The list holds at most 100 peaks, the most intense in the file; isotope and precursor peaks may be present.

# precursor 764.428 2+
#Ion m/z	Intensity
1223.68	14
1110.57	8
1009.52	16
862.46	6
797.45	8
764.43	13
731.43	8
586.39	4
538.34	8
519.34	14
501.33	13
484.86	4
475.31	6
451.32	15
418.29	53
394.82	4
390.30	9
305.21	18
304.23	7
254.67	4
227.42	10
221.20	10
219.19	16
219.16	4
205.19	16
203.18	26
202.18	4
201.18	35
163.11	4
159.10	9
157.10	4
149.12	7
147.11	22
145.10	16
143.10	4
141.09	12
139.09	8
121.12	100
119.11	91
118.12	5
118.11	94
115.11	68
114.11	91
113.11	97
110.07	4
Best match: (itraq8)-LTPDMQSK(itraq8) (90%)
PTMs: an iTRAQ 8-plex tag on the N-terminus and an iTRAQ 8-plex tag on K8; Calculated monoisotopic mass: 1526.8588 Da; Intensity explained: 74%; Cleavages seen: 6 of 7; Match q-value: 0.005; Precursor neutral mass: 1526.841 Da; Residues whose order the peaks leave open: P3-D4
Fragment annotation: {"113.11": "tag reporter", "114.11": "tag reporter", "115.11": "tag reporter", "118.11": "tag reporter", "118.12": "tag reporter", "119.11": "tag reporter", "121.12": "tag reporter", "305.21": "whole tag", "390.30": "a1", "418.29": "b1", "451.32": "y1", "501.33": "b2-H2O", "519.34": "b2", "538.34": "y2", "731.43": "b4", "764.43": "prec++", "797.45": "y4", "862.46": "b5", "1009.52": "y6", "1110.57": "y7"}

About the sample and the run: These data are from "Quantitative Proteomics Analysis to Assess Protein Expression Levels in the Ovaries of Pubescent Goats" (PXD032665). In terms of species, the sample is from Capra hircus. The sample: strain: Anhui white goat; material: ovary; itraq mix: prepubertal and pubertal ovaries. The enzyme used for digestion was trypsin. For these measurements the instrument was Q Exactive HF.